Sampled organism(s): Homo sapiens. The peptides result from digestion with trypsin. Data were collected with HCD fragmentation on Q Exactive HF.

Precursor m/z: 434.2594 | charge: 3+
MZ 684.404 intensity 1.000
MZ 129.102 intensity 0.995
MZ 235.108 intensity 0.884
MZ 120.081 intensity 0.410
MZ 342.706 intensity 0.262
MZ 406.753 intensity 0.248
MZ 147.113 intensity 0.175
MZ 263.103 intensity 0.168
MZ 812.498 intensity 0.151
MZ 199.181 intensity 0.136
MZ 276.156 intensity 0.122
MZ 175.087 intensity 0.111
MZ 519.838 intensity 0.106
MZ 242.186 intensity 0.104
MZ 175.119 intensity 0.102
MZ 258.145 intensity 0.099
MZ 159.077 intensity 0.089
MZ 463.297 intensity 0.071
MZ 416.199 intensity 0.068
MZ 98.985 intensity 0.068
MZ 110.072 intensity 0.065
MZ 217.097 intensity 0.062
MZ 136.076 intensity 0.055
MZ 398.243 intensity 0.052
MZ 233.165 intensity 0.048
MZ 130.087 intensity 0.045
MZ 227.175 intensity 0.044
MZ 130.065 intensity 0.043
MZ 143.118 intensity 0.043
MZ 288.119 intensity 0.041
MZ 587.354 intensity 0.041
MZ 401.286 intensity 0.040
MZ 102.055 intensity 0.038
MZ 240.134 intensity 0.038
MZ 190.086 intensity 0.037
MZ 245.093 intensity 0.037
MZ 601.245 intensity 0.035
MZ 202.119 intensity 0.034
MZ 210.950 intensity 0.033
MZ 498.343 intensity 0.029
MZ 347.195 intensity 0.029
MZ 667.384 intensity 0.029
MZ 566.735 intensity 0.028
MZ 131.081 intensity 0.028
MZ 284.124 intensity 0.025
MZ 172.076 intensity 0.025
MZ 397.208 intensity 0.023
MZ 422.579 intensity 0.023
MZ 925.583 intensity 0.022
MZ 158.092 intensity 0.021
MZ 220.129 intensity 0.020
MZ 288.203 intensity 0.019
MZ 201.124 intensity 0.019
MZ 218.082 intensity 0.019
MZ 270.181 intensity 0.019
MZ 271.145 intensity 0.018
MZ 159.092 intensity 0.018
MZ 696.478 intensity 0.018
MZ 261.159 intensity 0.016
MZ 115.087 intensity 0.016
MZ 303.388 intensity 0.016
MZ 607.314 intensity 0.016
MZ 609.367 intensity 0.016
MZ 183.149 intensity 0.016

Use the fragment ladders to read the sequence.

The precursor's neutral mass is 1299.756 Da, given m/z 434.2594 and charge 3+.

y ions: C-terminus first, starting mass water plus a proton (19.018):
y1 175.119: +156.101 = R
y2 288.203: +113.084 = L/I
y3 401.286: +113.083 = L/I
y4 587.354: +186.068 = E(+57.02)
y5 684.404: +97.050 = P
y6 812.498: +128.094 = K
y7 925.583: +113.085 = L/I
Difference between MH+ and the last y ion: 375.18 = a stretch of undetermined residues

That gives <gap 375.18>LKPE(cam)LLR; these steps do not settle the rest. L stands for leucine or isoleucine, which have the same mass.

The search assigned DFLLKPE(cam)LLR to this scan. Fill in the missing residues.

Gap 375.18 -> DFL (375.179)
Peptide mass: 1299.755 Da (calculated).

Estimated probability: 90%
Fragment matches: 175.119 = y1, 288.203 = y2, 401.286 = y3, 587.354 = y4, 684.404 = y5, 342.706 = y5^2, 812.498 = y6, 406.753 = y6^2, 925.583 = y7, 463.297 = y7^2, 519.838 = y8^2, 263.103 = b2, 158.092 = y1-NH3, 667.384 = y5-NH3, 398.243 = y6-NH3^2, 245.093 = b2-H2O, 235.108 = a2, 199.181 = internal-LL-CO, 227.175 = internal-LL, 233.165 = internal-FL-CO, 242.186 = internal-LK, 261.159 = internal-FL, 284.124 = internal-PE(cam), 397.208 = internal-PE(cam)L, 120.081 = immonium F